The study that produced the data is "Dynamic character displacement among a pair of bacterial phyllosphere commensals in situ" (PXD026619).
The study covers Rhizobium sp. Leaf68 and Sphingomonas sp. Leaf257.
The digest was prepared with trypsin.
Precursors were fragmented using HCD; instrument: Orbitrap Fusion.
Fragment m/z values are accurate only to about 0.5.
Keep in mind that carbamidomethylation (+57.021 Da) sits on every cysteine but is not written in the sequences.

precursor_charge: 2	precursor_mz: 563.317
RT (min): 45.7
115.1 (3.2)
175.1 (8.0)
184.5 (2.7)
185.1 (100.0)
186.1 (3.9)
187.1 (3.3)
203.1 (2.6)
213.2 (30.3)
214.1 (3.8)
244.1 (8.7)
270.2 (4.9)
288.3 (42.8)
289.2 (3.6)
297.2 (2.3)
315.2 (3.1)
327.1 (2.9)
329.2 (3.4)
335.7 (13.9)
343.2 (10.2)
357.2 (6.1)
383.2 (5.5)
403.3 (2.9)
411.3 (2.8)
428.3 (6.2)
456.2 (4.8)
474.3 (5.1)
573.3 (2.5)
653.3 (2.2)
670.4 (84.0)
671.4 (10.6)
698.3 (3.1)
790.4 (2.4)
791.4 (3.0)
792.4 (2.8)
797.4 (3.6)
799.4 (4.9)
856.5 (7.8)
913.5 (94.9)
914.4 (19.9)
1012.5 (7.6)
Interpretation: IVGGEPVADLR
Estimated confidence: firm
Alternative assignments: none
Molecular formula: C49H84N14O16
Share of listed intensity explained: 84%
Cleavages seen: 10 of 10
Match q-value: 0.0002
Observed mass: 1124.619 Da
Annotation:
115.1 (3.2) [?]
175.1 (8.0) [y1]
184.5 (2.7) [?]
185.1 (100.0) [a2]
186.1 (3.9) [?]
187.1 (3.3) [?]
203.1 (2.6) [?]
213.2 (30.3) [b2]
214.1 (3.8) [?]
244.1 (8.7) [?]
270.2 (4.9) [?]
288.3 (42.8) [y2]
289.2 (3.6) [?]
297.2 (2.3) [?]
315.2 (3.1) [?]
327.1 (2.9) [b4]
329.2 (3.4) [?]
335.7 (13.9) [y6^2]
343.2 (10.2) [?]
357.2 (6.1) [?]
383.2 (5.5) [?]
403.3 (2.9) [y3]
411.3 (2.8) [?]
428.3 (6.2) [a5]
456.2 (4.8) [b5]
474.3 (5.1) [y4]
573.3 (2.5) [y5]
653.3 (2.2) [y6-17]
670.4 (84.0) [y6]
671.4 (10.6) [y6+i]
698.3 (3.1) [?]
790.4 (2.4) [?]
791.4 (3.0) [?]
792.4 (2.8) [?]
797.4 (3.6) [?]
799.4 (4.9) [y7]
856.5 (7.8) [y8]
913.5 (94.9) [y9]
914.4 (19.9) [y9+i]
1012.5 (7.6) [y10]